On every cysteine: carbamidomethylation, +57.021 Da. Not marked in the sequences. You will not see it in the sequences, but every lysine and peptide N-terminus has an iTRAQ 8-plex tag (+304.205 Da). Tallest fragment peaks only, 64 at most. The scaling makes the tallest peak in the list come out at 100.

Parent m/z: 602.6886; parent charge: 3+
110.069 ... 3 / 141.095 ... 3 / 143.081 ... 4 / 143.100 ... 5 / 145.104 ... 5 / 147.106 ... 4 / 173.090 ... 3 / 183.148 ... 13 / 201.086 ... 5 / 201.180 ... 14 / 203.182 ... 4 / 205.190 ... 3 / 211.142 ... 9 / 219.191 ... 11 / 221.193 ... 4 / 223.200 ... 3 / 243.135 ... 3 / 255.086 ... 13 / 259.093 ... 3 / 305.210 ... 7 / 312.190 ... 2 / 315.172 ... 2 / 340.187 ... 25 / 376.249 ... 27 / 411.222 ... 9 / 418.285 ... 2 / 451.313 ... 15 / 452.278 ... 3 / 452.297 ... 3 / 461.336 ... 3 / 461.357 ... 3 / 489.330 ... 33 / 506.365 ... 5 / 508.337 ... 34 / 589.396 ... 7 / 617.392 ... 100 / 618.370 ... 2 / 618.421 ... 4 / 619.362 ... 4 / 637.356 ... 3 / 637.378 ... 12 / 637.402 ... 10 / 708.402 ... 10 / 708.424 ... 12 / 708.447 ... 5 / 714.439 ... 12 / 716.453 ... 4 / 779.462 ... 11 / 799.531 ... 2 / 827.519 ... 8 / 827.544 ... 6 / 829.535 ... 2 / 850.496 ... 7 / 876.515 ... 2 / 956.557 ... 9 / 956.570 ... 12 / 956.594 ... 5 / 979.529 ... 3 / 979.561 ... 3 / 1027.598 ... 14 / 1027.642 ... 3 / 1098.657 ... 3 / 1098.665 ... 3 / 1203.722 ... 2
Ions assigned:
- 451.313: y(1)+ +K
- 508.337: y(2)+ +G
- 637.378: y(3)+ +E
- 708.424: y(4)+ +A
- 779.462: y(5)+ +A
- 850.496: y(6)+ +A
- 979.529: y(7)+ +E
- 376.249: b(1)+ +A
- 489.330: b(2)+ +L
- 617.392: b(3)+ +Q
- 714.439: b(4)+ +P
- 827.519: b(5)+ +L
- 956.570: b(6)+ +E
- 1027.598: b(7)+ +A
- 1098.657: b(8)+ +A
- 619.362: y(3)-H2O+
- 461.336: a(2)+
- 589.396: a(3)+
- 799.531: a(5)+
- 143.081: int. AA
- 173.090: int. EA-CO
- 183.148: int. PL-CO
- 201.086: int. EA
- 211.142: int. PL
- 243.135: int. LE
- 340.187: int. PLE
- 411.222: int. PLEA
- 305.210: whole tag
Best candidate: ALQPLEAAAEGK [almost certain, 99%]
Molecular formula: C66[13C]14H136N20[15N]2O24; Calculated monoisotopic mass: 1805.0508 Da; Precursor mass error: -3.8 ppm; Cleavages seen: 11 of 11; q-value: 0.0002; Residues whose order the peaks leave open: none

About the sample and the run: The biological source of the sample is Arachis hypogaea. Sample conditions: run type: fraction series; material: shell; extract: high-pH reversed-phase peptide fraction; itraq channels: mixed treatment conditions. The digesting enzyme was trypsin. The experiment used TripleTOF 5600 as its mass spectrometer.